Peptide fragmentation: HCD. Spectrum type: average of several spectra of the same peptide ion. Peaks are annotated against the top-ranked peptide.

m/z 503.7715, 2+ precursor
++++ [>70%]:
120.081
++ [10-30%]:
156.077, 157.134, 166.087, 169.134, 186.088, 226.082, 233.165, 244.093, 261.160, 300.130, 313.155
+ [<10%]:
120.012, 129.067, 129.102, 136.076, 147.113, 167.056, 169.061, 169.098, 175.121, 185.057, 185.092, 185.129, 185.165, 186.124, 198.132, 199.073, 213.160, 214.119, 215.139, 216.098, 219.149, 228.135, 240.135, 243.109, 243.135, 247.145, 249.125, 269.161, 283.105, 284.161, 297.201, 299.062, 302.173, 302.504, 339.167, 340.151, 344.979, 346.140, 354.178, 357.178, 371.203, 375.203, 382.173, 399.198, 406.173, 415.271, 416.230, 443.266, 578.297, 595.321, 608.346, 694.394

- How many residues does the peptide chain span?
  It contains 9 residues.

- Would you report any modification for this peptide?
  No reportable modification.

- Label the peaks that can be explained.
  166.087	y1 +F
313.155	y2 +F
608.346	y5 +PVV
186.088	b2 +GQ
300.130	b3 +N
399.198	b4 +V
595.321	b6 +PV
694.394	b7 +V
169.061	b2-NH3
283.105	b3-NH3
382.173	b4-NH3
578.297	b6-NH3
371.203	a4
186.124	internal-NV-CO
214.119	internal-NV
219.149	internal-VF-CO
243.109	internal-QN
247.145	internal-VF
443.266	internal-PVVF
120.081	Imm-F

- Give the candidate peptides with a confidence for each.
  * GQNVPVVFF (0.99)

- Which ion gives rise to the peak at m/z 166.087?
  The peak at m/z 166.087 is y1: the last residue (F), charge 1+.

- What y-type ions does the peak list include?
  y1, y2 and y5.